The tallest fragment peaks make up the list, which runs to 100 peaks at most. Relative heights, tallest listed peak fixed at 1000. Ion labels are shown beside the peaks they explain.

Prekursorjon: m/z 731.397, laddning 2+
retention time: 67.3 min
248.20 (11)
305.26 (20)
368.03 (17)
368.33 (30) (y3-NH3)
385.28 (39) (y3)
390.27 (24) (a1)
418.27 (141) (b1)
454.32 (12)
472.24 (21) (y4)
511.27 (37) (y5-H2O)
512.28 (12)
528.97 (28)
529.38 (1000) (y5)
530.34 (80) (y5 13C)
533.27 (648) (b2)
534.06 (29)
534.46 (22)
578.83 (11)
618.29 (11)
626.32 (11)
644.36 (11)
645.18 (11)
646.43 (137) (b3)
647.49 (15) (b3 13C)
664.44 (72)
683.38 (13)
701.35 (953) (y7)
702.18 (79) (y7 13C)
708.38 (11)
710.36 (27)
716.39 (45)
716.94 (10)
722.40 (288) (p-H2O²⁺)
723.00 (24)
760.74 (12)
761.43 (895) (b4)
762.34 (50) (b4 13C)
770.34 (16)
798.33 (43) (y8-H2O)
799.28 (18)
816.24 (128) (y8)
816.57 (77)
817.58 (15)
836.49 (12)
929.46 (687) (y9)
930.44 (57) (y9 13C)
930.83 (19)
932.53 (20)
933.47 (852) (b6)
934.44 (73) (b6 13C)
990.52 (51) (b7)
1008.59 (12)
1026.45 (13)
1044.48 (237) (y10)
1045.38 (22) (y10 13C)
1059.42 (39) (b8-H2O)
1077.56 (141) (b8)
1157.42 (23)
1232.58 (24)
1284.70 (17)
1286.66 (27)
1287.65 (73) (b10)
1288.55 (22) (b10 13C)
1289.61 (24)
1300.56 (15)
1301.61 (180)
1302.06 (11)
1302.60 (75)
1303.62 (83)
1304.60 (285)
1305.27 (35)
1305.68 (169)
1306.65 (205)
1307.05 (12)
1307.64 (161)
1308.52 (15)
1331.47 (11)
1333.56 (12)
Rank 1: [TMTpro]-IDIN[Deamidated]GDGSPLR
P(correct): 0.99
Theoretical neutral mass: 1460.7796 Da
Share of listed intensity explained: 77%
Bonds covered: 8 of 10
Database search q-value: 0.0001
Order not shown by the fragments: G5-D6, P9-L10

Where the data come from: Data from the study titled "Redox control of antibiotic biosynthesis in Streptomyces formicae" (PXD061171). Taxonomy: Streptomyces formicae. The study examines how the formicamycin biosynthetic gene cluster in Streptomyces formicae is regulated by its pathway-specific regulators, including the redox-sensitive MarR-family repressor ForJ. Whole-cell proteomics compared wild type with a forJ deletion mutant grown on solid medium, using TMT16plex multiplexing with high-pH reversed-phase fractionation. Recorded for this sample: material: whole-cell biomass; medium: SFM agar; time: 5 days growth. The proteins underwent trypsin digestion. Acquisition details: instrument Orbitrap Eclipse, fragmentation CID. Fragment tolerance: 0.5 m/z.